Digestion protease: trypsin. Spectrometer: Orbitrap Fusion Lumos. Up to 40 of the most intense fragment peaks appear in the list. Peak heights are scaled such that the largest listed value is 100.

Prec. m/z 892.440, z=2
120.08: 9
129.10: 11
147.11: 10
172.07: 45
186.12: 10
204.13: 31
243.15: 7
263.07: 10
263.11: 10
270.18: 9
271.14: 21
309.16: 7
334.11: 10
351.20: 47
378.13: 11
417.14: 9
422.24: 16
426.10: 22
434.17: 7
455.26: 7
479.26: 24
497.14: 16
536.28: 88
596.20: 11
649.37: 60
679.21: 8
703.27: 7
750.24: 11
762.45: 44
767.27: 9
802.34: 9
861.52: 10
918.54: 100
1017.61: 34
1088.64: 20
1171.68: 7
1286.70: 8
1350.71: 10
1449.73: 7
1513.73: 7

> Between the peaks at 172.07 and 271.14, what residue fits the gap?
For a gap of 99.07, the match is valine (V), with residue mass 99.07.

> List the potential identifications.
* GNVM[+31.9898]DM[+15.9949]AVGVIIGGAFGK (very likely, 90%)

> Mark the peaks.
y10 918.54 | y6 536.28 | y7 649.37 | y3 351.20 | b2 172.07 | y8 762.45 | y11 1017.61 | y2 204.13 | y5 479.26 | internal M[+31.9898]DM[+15.9949] 426.10 | b3 271.14 | y12 1088.64 | internal M[+31.9898]DM[+15.9949]A 497.14 | y4 422.24 | internal VM[+31.9898]D 378.13 | y1-H2O 129.10 | b7-NH3 750.24 | y9 861.52 | y2-H2O 186.12 | internal VM[+31.9898] 263.11 | y14 1350.71 | internal DM[+15.9949] 263.07 | y1 147.11 | internal DM[+15.9949]A 334.11 | imm. F 120.08 | internal GVI 270.18 | b7 767.27 | b4-NH3 417.14 | b8-CH4SO 802.34 | y14-CH4SO 1286.70 | b6-NH3 679.21 | b7-CH4SO 703.27 | a3 243.15 | y13-CH4SO 1171.68 | y15-CH4SO 1449.73 | b4 434.17 | y15 1513.73

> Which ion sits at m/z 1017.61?
Peak m/z 1017.61 -> y11: the last 11 residues (VGVIIGGAFGK), charge 1+.